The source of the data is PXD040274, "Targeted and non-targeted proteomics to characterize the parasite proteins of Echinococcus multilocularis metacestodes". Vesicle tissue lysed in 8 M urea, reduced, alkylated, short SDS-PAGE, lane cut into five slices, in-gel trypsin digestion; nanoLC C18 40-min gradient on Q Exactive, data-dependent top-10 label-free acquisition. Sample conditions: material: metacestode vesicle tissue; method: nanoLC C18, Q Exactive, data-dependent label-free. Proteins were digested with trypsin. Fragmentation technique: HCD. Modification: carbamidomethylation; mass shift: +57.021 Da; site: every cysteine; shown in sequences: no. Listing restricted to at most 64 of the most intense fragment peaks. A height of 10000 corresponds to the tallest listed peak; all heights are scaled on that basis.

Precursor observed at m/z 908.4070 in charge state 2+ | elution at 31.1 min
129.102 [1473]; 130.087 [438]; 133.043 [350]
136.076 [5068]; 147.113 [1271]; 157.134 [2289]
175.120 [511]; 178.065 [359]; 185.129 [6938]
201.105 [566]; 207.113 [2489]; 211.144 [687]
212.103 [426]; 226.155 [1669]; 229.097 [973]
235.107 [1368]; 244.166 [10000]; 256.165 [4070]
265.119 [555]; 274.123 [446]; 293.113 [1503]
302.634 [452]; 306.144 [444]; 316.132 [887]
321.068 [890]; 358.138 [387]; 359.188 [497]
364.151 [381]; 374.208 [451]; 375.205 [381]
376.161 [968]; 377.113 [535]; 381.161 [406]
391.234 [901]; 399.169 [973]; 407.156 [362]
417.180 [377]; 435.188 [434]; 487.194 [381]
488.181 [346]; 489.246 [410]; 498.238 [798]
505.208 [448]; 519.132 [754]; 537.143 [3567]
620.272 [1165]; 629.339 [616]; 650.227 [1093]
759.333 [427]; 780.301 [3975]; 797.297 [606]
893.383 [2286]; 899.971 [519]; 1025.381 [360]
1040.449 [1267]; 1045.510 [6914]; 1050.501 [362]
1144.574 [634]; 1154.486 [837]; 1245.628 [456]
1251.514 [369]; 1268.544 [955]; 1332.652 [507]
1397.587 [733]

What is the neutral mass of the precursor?
1814.799 Da. Working: subtract the proton mass 1.00728 from the m/z, then multiply by 2.

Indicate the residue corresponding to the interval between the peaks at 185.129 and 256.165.
The difference is 71.036, which corresponds to alanine (A), residue mass 71.037.

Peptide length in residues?
15 residues.

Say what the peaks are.
147.11 -> y(1) +K, 244.17 -> y(2) +P, 359.19 -> y(3) +D, 620.27 -> y(5) +CT, 780.30 -> y(6) +C, 893.38 -> y(7) +I, 1040.45 -> y(8) +F, 1154.49 -> y(9) +N, 1268.54 -> y(10) +N, 1397.59 -> y(11) +E, 185.13 -> b(2) +LA, 256.17 -> b(3) +A, 129.10 -> y(1)-H2O, 130.09 -> y(1)-NH3, 226.16 -> y(2)-H2O, 1251.51 -> y(10)-NH3, 759.33 -> b(7)-NH3, 157.13 -> a(2), 207.11 -> int AY-CO, 235.11 -> int AY, 265.12 -> int YE-CO, 274.12 -> int IC, 293.11 -> int YE, 306.14 -> int AAY, 321.07 -> int CC, 358.14 -> int ENN, 364.15 -> int AYE, 375.21 -> int NFI, 376.16 -> int NNF, 377.11 -> int CTD, 407.16 -> int YEN, 435.19 -> int AAYE, 489.25 -> int NNFI, 537.14 -> int CCTD, 133.04 -> C(cam) immonium, 136.08 -> Y immonium

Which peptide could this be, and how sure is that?
LAAYENNFICCTDPK
Match confidence: 0.99

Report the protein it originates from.
phosphoenolpyruvate carboxykinase (GTP) (I3NX80), residues 88 to 102; number of other genes with the same peptide: 2.

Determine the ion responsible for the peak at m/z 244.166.
The signal at m/z 244.166 corresponds to y(2), namely the last 2 residues (PK), charge 1+.

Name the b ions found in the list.
b2 and b3.